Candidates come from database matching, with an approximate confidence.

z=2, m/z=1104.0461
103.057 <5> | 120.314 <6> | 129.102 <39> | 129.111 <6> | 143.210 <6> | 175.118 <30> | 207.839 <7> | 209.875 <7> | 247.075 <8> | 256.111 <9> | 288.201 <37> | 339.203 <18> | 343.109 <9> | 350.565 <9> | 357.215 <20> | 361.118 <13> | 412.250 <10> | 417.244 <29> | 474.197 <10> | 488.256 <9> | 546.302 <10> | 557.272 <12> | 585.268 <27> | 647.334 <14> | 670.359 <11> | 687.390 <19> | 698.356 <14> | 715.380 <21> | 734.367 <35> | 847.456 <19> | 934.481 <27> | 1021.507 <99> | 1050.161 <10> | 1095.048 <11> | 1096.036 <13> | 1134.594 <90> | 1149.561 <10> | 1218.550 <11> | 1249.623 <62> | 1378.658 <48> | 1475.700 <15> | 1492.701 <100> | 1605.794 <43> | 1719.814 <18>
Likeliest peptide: KLDMNLNEDISSLSTEELR
ID confidence: tentative, 50%
Also possible: KLDMNLNEDLSSLSTEELR (tentative, 50%)
Mass alone cannot separate the I and L versions.
Precursor neutral mass: 2206.078 Da
Labelled peaks, taking the likeliest candidate:
175.12,y1
247.08,internal-DM
288.20,y2
339.20,b3-H2O
357.22,b3
361.12,internal-DMN
417.24,y3
474.20,internal-LDMN
488.26,b4
585.27,b5-NH3
647.33,y5
698.36,b6-NH3
715.38,b6
734.37,y6
847.46,y7
934.48,y8
1021.51,y9
1095.05,p-H2O²⁺
1134.59,y10
1249.62,y11
1378.66,y12
1475.70,y13-NH3
1492.70,y13
1605.79,y14
1719.81,y15

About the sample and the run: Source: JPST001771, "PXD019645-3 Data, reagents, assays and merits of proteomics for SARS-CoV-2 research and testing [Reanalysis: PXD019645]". The peptides result from digestion with trypsin. What were the spectra measured on? Orbitrap Fusion Lumos.